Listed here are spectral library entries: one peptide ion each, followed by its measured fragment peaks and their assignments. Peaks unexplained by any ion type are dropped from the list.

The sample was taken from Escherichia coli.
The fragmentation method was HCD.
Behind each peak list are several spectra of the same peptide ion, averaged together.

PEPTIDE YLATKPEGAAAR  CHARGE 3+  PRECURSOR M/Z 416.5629
102.055 : 3 immonium E
129.066 : 2 internal-GA
136.076 : 100 immonium Y
145.097 : 2 internal-AT-CO
157.134 : 2 internal-LA-CO
158.092 : 2 y1-NH3
173.092 : 3 internal-AT
175.119 : 9 y1
185.128 : 4 internal-LA
199.108 : 1 internal-PE-CO
212.139 : 5 internal-TK-H2O
227.102 : 1 internal-PE
230.150 : 13 internal-TK
249.160 : 34 a2
277.154 : 5 b2
283.176 : 2 internal-ATK-H2O
301.187 : 1 internal-ATK
336.177 : 7 y7(2+)
391.712 : 1 y8-NH3(2+)
400.225 : 9 y8(2+)
445.252 : 8 y5
486.267 : 9 y10(2+)
542.808 : 5 y11(2+)
574.293 : 4 y6
653.336 : 1 y7-H2O
654.322 : 2 y7-NH3
671.347 : 71 y7
799.440 : 3 y8
900.489 : 1 y9
ID confidence: secure

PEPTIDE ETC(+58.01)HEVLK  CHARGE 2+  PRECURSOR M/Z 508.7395
102.055 : 18 a1
110.071 : 51 immonium H
129.102 : 69 y1-H2O
130.086 : 72 y1-NH3
147.113 : 100 y1
203.103 : 12 a2
213.087 : 16 b2-H2O
239.115 : 6 internal-HE-CO
260.197 : 18 y2
267.109 : 14 internal-HE
299.081 : 15 internal-C(+58.01)H
313.186 : 6 y5(2+)
348.165 : 5 internal-HEV-H2O
366.177 : 11 internal-HEV
428.123 : 26 internal-C(+58.01)HE
488.308 : 8 y4
501.179 : 7 a4
511.161 : 28 b4-H2O
527.192 : 12 internal-C(+58.01)HEV
529.172 : 20 b4
625.369 : 8 y5
630.220 : 6 a5
640.203 : 53 b5-H2O
658.213 : 25 b5
739.269 : 15 b6-H2O
757.279 : 6 b6
786.382 : 7 y6
ID confidence: secure

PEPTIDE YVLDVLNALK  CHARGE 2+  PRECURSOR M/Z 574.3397
129.102 : 4 y1-H2O
130.086 : 3 y1-NH3
136.076 : 89 immonium Y
147.113 : 6 y1
185.165 : 3 internal-VL-CO
186.088 : 2 internal-NA
187.108 : 36 internal-DV-CO
201.123 : 3 internal-LD-CO
213.159 : 2 internal-VL
215.103 : 10 internal-DV
228.134 : 2 internal-LN
229.118 : 4 internal-LD
235.144 : 100 a2
260.197 : 3 y2
263.139 : 30 b2
327.202 : 2 internal-VLN
331.235 : 5 y3
398.241 : 2 internal-VLNA
428.250 : 3 y4-NH3
441.271 : 1 internal-LDVL
442.229 : 2 internal-DVLN
445.277 : 9 y4
491.248 : 2 b4
558.361 : 9 y5
657.430 : 14 y6
755.429 : 1 y7-NH3
772.455 : 20 y7
885.540 : 48 y8
984.611 : 4 y9
ID confidence: secure

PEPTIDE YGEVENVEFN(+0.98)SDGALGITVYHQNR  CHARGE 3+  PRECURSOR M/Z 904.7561
110.070 : 34 immonium H
120.079 : 21 immonium F
136.075 : 32 immonium Y
175.118 : 30 y1
221.090 : 48 b2
350.130 : 71 b3
449.204 : 21 b4
554.274 : 45 y4
717.334 : 53 y5
823.379 : 26 y15(2+)
896.914 : 26 y16(2+)
917.450 : 100 y7
1087.554 : 73 y9
1200.615 : 31 y10
ID confidence: probable

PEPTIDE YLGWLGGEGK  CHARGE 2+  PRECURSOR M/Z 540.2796
129.102 : 12 y1-H2O
136.076 : 100 immonium Y
147.113 : 6 y1
159.092 : 9 immonium W
186.123 : 5 y2-H2O
204.135 : 12 y2
249.160 : 75 a2
277.155 : 14 b2
315.169 : 6 y3-H2O
334.175 : 6 b3
390.197 : 7 y4
447.220 : 30 y5
560.305 : 24 y6
746.384 : 6 y7
803.404 : 54 y8
916.490 : 6 y9
ID confidence: secure